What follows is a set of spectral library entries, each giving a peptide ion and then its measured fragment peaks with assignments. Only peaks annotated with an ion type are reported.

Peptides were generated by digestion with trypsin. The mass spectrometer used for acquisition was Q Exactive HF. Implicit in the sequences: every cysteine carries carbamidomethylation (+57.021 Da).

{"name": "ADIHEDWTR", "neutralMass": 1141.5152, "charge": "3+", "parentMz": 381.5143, "mzs": [84.045, 86.097, 88.040, 102.056, 110.072, 112.088, 158.093, 159.077, 159.092, 175.119, 187.072, 223.113, 223.156, 239.115, 249.099, 251.151, 259.141, 267.109, 276.167, 366.179, 413.186, 422.191, 462.246, 478.735, 495.222, 527.238, 536.247, 577.274, 688.302, 706.317, 843.376], "intensities": [7, 36, 3, 4, 100, 4, 4, 14, 11, 21, 6, 2, 5, 6, 3, 12, 6, 12, 13, 9, 3, 70, 25, 3, 3, 2, 4, 20, 6, 52, 20], "ann": ["E-H2O immonium", "L/I immonium", "D immonium", "E immonium", "H immonium", "R-NH3 immonium", "y(1)-NH3", "a(2)", "W immonium", "y(1)", "b(2)", "y(3)-NH3²⁺", "internal IH-CO", "internal HE-CO", "internal HE-H2O", "internal IH", "y(2)-NH3", "internal HE", "y(2)", "internal DIH", "y(6)-H2O²⁺", "y(6)²⁺", "y(3)", "y(7)²⁺", "internal DIHE", "y(8)-H2O²⁺", "y(8)²⁺", "y(4)", "y(5)-H2O", "y(5)", "y(6)"]}
ID confidence: secure

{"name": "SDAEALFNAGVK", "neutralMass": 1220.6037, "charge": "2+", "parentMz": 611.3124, "mzs": [86.097, 87.056, 88.040, 102.056, 120.081, 129.103, 130.087, 147.113, 157.134, 159.077, 173.093, 175.072, 185.129, 187.072, 201.087, 203.067, 228.135, 243.110, 246.108, 246.182, 256.094, 262.119, 272.125, 274.104, 303.204, 316.114, 374.241, 385.136, 403.147, 456.173, 474.181, 488.284, 635.353, 748.436, 819.474, 948.519, 1019.551], "intensities": [100, 9, 11, 22, 37, 38, 18, 34, 10, 11, 20, 32, 13, 12, 56, 93, 12, 7, 9, 9, 12, 6, 26, 61, 22, 8, 24, 10, 11, 6, 6, 24, 52, 38, 51, 16, 11], "ann": ["L/I immonium", "N immonium", "D immonium", "E immonium", "F immonium", "y(1)-H2O", "y(1)-NH3", "y(1)", "internal AL-CO", "internal DA-CO", "internal AE-CO", "a(2)", "internal AL", "internal DA", "internal AE", "b(2)", "internal AGV", "internal NAG", "a(3)", "y(2)", "b(3)-H2O", "internal FN", "internal AEA", "b(3)", "y(3)", "internal DAE", "y(4)", "b(4)-H2O", "b(4)", "b(5)-H2O", "b(5)", "y(5)", "y(6)", "y(7)", "y(8)", "y(9)", "y(10)"]}
ID confidence: secure

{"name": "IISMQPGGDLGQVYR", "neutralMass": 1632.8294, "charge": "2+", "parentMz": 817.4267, "mzs": [136.076, 175.119, 199.181, 227.176, 286.139, 296.197, 314.208, 327.131, 338.183, 347.139, 427.240, 460.224, 565.311, 622.332, 735.416, 964.485, 1061.539], "intensities": [19, 28, 100, 70, 8, 42, 67, 8, 12, 30, 7, 12, 8, 14, 29, 8, 76], "ann": ["Y immonium", "y(1)", "a(2)", "b(2)", "internal GDL", "b(3)-H2O", "b(3)", "internal PGGD", "y(2)", "internal SMQ", "b(4)-H2O", "internal ISMQ", "y(4)", "y(5)", "y(6)", "y(9)", "y(10)"]}
ID confidence: secure

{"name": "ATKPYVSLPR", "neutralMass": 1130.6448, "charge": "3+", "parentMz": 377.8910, "mzs": [84.082, 86.097, 112.087, 136.076, 136.590, 145.098, 155.082, 158.093, 173.092, 173.129, 175.119, 201.124, 212.140, 226.155, 230.151, 233.129, 255.145, 261.123, 272.172, 301.187, 360.194, 385.257, 389.220, 472.290, 543.296, 561.305, 571.359, 734.419, 831.474], "intensities": [58, 100, 6, 39, 5, 11, 3, 8, 6, 19, 40, 6, 7, 4, 7, 16, 34, 16, 61, 3, 3, 11, 7, 77, 6, 7, 12, 8, 22], "ann": ["K-NH3 immonium", "L/I immonium", "R-NH3 immonium", "Y immonium", "y(2)²⁺", "a(2)", "b(2)-H2O", "y(1)-NH3", "b(2)", "internal SL-CO", "y(1)", "internal SL", "internal TK-H2O", "internal KP", "internal TK", "internal PY-CO", "y(2)-NH3", "internal PY", "y(2)", "b(3)", "internal PYV", "y(3)", "internal KPY", "y(4)", "b(5)-H2O", "b(5)", "y(5)", "y(6)", "y(7)"]}
ID confidence: secure

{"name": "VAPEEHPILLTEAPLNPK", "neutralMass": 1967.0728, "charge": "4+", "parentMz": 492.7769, "mzs": [143.118, 147.113, 169.097, 171.113, 183.150, 199.107, 203.103, 211.144, 213.087, 226.156, 227.103, 231.098, 244.166, 249.098, 267.109, 284.676, 302.134, 325.188, 341.182, 356.145, 358.209, 396.224, 471.294, 568.346, 639.384, 663.312, 703.340, 768.425, 869.477, 986.534, 1099.615, 1182.649], "intensities": [43, 10, 4, 35, 24, 5, 5, 22, 8, 8, 9, 13, 50, 6, 16, 65, 4, 43, 12, 14, 28, 6, 20, 100, 24, 5, 22, 10, 6, 10, 4, 5], "ann": ["a(2)", "y(1)", "internal AP", "b(2)", "internal PI-CO", "internal PE-CO", "internal TE-CO", "internal PI", "internal TE-H2O", "y(2)-H2O", "internal PE", "internal TE", "y(2)", "internal EH-H2O", "internal EH", "y(5)²⁺", "internal TEA", "internal PLN", "y(3)-NH3", "internal PEE", "y(3)", "internal APLN", "y(4)", "y(5)", "y(6)", "b(6)", "internal PEEHPI", "y(7)", "y(8)", "b(9)", "b(10)", "b(11)-H2O"]}
ID confidence: secure